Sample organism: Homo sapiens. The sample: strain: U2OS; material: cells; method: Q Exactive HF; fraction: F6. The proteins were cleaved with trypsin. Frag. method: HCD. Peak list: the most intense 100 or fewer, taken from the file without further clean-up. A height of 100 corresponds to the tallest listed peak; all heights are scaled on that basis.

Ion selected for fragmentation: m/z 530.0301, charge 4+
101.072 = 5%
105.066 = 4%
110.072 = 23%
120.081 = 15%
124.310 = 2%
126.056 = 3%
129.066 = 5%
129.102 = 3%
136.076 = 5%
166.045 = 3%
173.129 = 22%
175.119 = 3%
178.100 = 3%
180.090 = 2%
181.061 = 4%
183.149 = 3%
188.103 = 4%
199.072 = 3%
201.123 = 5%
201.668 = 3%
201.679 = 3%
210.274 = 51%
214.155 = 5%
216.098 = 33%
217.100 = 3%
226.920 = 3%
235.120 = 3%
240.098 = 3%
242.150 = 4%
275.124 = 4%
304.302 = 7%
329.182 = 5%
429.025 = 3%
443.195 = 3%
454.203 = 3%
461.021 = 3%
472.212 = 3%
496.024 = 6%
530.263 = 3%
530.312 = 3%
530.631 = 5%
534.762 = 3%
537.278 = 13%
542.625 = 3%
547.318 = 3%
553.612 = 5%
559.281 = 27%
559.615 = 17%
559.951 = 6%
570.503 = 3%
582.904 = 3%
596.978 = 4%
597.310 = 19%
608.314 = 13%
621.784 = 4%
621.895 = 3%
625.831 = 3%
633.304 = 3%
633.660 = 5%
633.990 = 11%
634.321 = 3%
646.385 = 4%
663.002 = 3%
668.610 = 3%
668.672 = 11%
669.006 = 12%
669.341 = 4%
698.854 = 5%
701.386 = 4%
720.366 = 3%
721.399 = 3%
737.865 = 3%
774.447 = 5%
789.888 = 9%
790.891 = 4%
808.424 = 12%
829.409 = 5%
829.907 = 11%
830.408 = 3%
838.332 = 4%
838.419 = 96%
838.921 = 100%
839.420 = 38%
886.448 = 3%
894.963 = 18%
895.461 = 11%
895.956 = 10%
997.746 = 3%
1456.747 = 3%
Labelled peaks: 175.119 = y1, 537.278 = y4, 608.314 = y5, 721.399 = y6, 808.424 = y7, 789.888 = y13²⁺, 838.419 = y14²⁺, 559.281 = y14³⁺, 894.963 = y15²⁺, 596.978 = y15³⁺, 668.672 = y17³⁺, 201.123 = b2, 329.182 = b3, 698.854 = b12²⁺, 737.865 = y12-NH3²⁺, 829.409 = y14-H2O²⁺, 829.907 = y14-NH3²⁺, 886.448 = y15-NH3²⁺, 173.129 = a2, 188.103 = int(SQ-CO), 214.155 = int(QL-CO), 216.098 = int(SQ), 242.150 = int(QL), 101.072 = immonium Q, 110.072 = immonium H, 120.081 = immonium F, 217.100 = int(SQ) 13C, 559.615 = y14³⁺ 13C, 559.951 = y14³⁺ 13C2, 669.006 = y17³⁺ 13C, 669.341 = y17³⁺ 13C2, 830.408 = y14-NH3²⁺ 13C, 838.921 = y14²⁺ 13C, 839.420 = y14²⁺ 13C2, 895.461 = y15²⁺ 13C, 895.956 = y15²⁺ 13C2
Possible identities:
1. ISQLPSQDRHFSLATFNR, secure
PTMs: none
Monoisotopic mass: 2116.0814 Da
Precursor error: +4.7 ppm
Intensity explained: 69%
Cleavages seen: 10 of 17